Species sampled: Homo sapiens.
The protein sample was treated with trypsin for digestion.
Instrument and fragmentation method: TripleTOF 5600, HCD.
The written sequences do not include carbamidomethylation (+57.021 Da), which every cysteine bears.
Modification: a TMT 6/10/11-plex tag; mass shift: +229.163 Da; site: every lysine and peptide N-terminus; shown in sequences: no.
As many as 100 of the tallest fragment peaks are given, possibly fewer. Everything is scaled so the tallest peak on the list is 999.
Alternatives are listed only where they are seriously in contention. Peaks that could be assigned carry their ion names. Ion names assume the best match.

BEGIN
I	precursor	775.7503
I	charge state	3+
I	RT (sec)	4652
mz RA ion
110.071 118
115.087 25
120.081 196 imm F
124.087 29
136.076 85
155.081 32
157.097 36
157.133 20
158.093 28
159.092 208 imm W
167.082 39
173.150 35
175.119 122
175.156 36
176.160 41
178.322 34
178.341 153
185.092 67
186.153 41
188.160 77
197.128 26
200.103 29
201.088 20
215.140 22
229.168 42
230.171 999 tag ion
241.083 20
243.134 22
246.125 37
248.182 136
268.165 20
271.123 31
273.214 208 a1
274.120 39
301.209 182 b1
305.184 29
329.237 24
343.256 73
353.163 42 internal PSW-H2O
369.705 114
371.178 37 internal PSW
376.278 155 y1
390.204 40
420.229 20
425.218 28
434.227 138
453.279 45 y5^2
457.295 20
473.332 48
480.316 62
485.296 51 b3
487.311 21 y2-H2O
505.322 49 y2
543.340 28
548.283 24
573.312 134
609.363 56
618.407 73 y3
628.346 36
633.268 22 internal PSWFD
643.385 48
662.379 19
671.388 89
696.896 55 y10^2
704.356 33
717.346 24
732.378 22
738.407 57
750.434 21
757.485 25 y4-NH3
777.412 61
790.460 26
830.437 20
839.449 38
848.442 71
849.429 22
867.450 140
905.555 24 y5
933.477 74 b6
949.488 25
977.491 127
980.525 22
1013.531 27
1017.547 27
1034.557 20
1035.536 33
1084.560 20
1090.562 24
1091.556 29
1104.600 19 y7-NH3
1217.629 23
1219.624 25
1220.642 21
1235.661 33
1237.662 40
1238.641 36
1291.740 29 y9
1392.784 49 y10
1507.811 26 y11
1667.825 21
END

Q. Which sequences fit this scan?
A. APSWFDTGLSEMRLEK (confidence 0.99)